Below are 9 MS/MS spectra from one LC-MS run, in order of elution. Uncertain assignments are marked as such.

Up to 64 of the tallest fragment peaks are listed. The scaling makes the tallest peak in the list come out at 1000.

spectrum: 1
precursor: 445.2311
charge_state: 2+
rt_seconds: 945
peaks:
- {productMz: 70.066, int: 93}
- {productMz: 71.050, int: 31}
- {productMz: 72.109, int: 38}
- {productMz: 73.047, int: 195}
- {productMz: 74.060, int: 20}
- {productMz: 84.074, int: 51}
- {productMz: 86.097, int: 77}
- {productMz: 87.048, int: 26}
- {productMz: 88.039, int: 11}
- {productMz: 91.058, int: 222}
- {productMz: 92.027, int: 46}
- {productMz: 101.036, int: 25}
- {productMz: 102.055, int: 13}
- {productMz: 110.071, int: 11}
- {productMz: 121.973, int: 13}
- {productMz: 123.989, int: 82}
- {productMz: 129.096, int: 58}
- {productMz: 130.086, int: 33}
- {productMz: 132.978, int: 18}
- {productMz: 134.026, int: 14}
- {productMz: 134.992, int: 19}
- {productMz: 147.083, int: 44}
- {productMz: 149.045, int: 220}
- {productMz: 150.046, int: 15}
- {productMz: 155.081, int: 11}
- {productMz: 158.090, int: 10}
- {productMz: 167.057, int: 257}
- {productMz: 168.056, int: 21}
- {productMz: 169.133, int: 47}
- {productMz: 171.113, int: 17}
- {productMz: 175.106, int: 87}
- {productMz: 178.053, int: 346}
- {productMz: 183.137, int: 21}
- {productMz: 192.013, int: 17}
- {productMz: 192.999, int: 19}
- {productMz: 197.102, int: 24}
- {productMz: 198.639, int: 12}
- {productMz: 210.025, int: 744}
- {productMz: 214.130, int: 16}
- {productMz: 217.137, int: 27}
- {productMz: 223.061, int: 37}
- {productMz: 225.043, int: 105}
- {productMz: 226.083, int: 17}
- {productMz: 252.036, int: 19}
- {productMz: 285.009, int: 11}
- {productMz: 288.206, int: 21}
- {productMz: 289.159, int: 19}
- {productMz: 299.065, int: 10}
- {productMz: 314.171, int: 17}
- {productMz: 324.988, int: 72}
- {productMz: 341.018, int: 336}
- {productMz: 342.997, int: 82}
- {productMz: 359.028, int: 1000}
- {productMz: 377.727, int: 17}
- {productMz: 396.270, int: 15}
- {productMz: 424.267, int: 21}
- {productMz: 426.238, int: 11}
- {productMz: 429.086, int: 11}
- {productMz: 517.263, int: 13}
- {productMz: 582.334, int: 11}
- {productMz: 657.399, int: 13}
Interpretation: LMQVENR
Confidence in the match: 90%
Runners-up: -
Annotation: 86.097 = immonium L/I, 217.137 = a2, 289.159 = y2, 517.263 = y4, 102.055 = immonium E, 158.090 = y1-NH3

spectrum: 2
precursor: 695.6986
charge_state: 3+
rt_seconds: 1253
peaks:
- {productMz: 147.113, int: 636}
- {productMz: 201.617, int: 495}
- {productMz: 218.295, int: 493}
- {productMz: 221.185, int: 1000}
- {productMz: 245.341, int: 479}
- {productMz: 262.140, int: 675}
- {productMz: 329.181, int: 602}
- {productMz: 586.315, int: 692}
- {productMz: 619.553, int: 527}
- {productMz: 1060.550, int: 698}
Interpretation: GIGTKEPVDKSELNNQIDK
Confidence in the match: 60%
Runners-up: -
Annotation: 586.315 = b6, 262.140 = y2, 147.113 = y1, 329.181 = b4

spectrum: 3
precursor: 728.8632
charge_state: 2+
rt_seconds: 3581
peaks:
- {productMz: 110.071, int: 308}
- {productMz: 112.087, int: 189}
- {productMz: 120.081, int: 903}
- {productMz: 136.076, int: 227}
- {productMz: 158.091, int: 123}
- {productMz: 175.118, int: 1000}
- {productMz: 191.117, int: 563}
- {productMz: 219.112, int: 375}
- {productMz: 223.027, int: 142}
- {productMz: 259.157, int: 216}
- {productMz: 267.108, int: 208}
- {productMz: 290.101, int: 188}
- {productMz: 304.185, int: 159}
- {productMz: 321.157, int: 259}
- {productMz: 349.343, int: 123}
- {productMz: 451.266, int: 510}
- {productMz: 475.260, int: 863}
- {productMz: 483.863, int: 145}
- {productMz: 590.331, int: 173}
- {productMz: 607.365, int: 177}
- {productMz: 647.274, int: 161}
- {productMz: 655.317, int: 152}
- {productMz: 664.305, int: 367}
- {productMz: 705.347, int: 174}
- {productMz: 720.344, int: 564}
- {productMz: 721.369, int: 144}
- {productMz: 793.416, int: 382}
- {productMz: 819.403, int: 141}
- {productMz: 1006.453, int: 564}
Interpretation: FASSDLNDLYRR
Confidence in the match: 90%
Runners-up: -
Annotation: 175.118 = y1, 120.081 = immonium F, 475.260 = y7++, 720.344 = p-NH3++, 191.117 = a2, 219.112 = b2, 136.076 = immonium Y, 112.087 = immonium R-NH3, 607.365 = y4, 590.331 = y4-NH3, 819.403 = y6-NH3, 158.091 = y1-NH3

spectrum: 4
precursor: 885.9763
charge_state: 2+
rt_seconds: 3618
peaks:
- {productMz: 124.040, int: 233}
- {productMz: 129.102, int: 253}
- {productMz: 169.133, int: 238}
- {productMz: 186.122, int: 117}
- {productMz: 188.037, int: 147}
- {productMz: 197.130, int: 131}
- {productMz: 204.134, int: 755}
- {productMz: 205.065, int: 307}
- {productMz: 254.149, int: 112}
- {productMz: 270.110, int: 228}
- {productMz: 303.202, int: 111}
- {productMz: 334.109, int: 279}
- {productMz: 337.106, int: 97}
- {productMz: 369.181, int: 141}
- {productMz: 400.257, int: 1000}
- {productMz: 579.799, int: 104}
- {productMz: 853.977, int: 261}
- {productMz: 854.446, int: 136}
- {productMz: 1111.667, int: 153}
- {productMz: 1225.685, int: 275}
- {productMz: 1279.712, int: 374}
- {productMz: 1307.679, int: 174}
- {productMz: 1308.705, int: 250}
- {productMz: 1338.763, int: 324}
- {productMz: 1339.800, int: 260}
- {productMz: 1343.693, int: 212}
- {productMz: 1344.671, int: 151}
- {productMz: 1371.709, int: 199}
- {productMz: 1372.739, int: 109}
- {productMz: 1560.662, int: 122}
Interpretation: GM[Oxidation]EVLDTGRPISVPVGK
Confidence in the match: 90%
Runners-up: -
Annotation: 400.257 = y4, 204.134 = y2, 1338.763 = y13, 205.065 = b2, 334.109 = b3, 1225.685 = y12, 853.977 = p-CH4SO++, 129.102 = y1-H2O, 169.133 = internal-VP-CO, 270.110 = b3-CH4SO, 1343.693 = a13, 1371.709 = b13, 197.130 = internal-VP, 186.122 = y2-H2O, 254.149 = internal-PVG, 303.202 = y3

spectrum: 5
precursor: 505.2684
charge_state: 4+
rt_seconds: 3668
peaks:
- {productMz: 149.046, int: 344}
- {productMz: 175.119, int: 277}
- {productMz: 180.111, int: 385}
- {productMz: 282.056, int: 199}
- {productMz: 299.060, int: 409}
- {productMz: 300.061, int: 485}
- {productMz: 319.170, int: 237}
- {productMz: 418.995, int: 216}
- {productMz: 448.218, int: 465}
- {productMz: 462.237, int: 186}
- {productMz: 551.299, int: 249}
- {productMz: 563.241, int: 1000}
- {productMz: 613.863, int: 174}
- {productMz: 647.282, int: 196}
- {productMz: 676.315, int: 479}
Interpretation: VKAEYKDPAVQIIDESGR
Confidence in the match: 90%
Runners-up: -
Annotation: 563.241 = y5, 676.315 = y6, 448.218 = y4, 175.119 = y1, 551.299 = b10++, 319.170 = y3

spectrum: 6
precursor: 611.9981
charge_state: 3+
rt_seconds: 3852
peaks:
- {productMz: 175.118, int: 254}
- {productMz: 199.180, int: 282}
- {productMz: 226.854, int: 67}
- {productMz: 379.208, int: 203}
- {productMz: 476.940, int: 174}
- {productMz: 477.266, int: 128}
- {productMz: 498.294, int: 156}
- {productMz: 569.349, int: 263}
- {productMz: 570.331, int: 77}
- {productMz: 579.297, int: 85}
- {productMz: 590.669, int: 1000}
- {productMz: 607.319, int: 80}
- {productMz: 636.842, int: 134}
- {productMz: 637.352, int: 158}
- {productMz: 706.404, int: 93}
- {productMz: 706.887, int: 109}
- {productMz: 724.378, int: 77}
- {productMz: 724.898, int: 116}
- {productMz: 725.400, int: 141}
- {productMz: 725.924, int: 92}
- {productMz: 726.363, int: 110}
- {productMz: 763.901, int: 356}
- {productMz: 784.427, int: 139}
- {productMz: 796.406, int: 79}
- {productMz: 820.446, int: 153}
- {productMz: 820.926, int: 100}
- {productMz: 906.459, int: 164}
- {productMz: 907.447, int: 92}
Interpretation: LIDRPIRPM[Oxidation]FAEGFR
Confidence in the match: 90%
Runners-up: -
Annotation: 590.669 = p-CH4SO+++, 199.180 = a2, 175.118 = y1, 379.208 = y3, 498.294 = b4, 726.363 = y6, 579.297 = y5

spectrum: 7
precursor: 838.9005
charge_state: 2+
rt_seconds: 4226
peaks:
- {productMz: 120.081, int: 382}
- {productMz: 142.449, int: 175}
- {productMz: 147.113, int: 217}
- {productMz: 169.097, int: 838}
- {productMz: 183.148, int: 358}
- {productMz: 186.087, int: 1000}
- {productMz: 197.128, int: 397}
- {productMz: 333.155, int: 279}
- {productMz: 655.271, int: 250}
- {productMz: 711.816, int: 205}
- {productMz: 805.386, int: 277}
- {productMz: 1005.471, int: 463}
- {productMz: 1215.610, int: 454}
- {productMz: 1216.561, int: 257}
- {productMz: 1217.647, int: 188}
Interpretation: GQFEPIAEGQYFYK
Confidence in the match: 90%
Runners-up: -
Annotation: 186.087 = b2, 1005.471 = y8, 1215.610 = y10, 120.081 = immonium F, 333.155 = b3, 805.386 = y6, 147.113 = y1

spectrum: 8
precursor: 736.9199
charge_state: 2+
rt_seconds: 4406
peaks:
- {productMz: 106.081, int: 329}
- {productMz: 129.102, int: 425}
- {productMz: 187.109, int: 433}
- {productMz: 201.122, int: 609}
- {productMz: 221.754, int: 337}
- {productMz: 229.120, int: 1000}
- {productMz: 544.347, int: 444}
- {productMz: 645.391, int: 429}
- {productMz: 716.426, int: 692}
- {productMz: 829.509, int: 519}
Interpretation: LDVSGTALATVANIK
Confidence in the match: 90%
Runners-up: -
Annotation: 229.120 = b2, 716.426 = y7, 201.122 = a2, 829.509 = y8, 544.347 = y5, 187.109 = internal-VS, 645.391 = y6, 129.102 = y1-H2O

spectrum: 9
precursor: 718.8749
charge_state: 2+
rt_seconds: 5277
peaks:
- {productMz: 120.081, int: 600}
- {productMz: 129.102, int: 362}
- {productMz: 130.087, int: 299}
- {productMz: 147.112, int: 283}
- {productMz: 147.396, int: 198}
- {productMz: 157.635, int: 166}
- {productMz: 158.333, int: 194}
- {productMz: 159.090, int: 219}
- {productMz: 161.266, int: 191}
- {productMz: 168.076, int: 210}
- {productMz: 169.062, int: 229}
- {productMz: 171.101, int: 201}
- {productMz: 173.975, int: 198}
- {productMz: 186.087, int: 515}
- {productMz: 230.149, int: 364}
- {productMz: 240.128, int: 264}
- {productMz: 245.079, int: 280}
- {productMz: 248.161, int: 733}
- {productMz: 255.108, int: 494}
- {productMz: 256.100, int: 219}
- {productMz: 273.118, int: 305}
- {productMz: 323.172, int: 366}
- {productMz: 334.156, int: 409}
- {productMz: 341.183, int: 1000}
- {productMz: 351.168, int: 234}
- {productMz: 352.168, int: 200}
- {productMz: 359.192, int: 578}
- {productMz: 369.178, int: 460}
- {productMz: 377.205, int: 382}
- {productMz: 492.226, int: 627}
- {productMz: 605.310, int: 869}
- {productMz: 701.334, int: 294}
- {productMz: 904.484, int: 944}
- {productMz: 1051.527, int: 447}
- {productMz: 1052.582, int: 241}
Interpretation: QGSLFWLLDETK
Confidence in the match: 99%
Runners-up: -
Annotation: 904.484 = y7, 605.310 = y5, 248.161 = y2, 492.226 = y4, 120.081 = immonium F, 359.192 = y3-H2O, 186.087 = b2, 255.108 = b3-H2O, 369.178 = b4-NH3, 1051.527 = y8, 334.156 = internal-FW, 377.205 = y3, 230.149 = y2-H2O, 129.102 = y1-H2O, 273.118 = b3, 130.087 = y1-NH3, 701.334 = b6-H2O, 147.112 = y1, 169.062 = b2-NH3, 159.090 = immonium W, 168.076 = b2-H2O

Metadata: The study covers Streptococcus pneumoniae TIGR4 and Streptococcus pneumoniae D39. Proteins were cut into peptides with trypsin. Mass spectrometer used: Q Exactive HF.